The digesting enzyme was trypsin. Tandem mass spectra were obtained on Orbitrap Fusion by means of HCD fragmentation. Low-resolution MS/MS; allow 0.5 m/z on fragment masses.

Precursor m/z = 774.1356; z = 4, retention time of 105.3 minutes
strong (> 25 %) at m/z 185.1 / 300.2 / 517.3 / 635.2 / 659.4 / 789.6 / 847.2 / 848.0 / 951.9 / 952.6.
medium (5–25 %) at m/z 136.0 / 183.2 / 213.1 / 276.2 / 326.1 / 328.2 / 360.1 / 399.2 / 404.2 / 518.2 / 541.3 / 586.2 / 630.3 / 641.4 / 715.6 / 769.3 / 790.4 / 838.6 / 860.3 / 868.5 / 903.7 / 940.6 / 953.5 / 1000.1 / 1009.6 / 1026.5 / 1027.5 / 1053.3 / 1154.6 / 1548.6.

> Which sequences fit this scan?
FQQLLDDESDPLDFLYQSAVEVTHRK, probability 99%

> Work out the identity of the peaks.
y(4) at 541.3 | y(6) at 769.3 | y(7) at 868.5 | y(9) at 1026.5 | y(10) at 1154.6 | y(11)(2+) at 659.4 | y(13)(2+) at 789.6 | y(14)(2+) at 847.2 | y(15)(2+) at 903.7 | y(16)(2+) at 951.9 | y(16)(3+) at 635.2 | y(17)(2+) at 1009.6 | y(18)(2+) at 1053.3 | b(2) at 276.2 | b(3) at 404.2 | b(4) at 517.3 | b(5) at 630.3 | b(7) at 860.3 | Y immonium at 136.0 | y(9) iso1 at 1027.5